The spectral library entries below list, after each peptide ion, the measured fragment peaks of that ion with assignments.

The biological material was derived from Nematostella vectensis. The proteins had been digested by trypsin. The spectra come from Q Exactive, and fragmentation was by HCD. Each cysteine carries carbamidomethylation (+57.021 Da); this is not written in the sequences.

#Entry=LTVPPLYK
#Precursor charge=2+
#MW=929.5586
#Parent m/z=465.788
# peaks
68.593|2
68.597|4
70.066|36 immonium P
72.081|78 immonium V
74.061|5 immonium T
84.045|3
84.081|4 immonium K-NH3
86.097|100 immonium L/I
87.056|1
97.932|1
97.937|1
101.071|3
110.072|1
120.081|11
125.107|4
126.055|2
129.102|7 y1-H2O
130.086|2 y1-NH3
136.075|3 immonium Y
141.102|3
142.123|15
143.118|1
145.097|3
147.113|4 y1
152.107|6
157.133|2
159.113|10
169.134|12
173.092|1
173.129|6 internal TV-CO
175.119|3
186.124|1
187.108|1
187.144|32 a2
197.129|44 b2-H2O
201.123|3 internal TV
211.144|3 internal PL
215.139|25 b2
217.134|5
230.127|3
231.112|1
245.129|3
251.175|1
258.123|1
296.196|11 b3-H2O
308.197|8 internal PPL
309.186|19 y5++
310.176|7 y2
371.193|1
371.691|5
372.193|7
407.265|4 internal VPPL
423.259|1 y3
456.737|3
471.260|6 internal PPLY
485.248|1
489.269|9
497.253|4
498.257|5
520.313|18 y4
556.286|3
573.302|1
580.282|1
599.356|7
617.261|2
617.365|80 y5
644.325|3
645.327|4
655.357|3
716.434|14 y6
743.380|3
817.482|5 y7
//
Confidence in the match: 0.99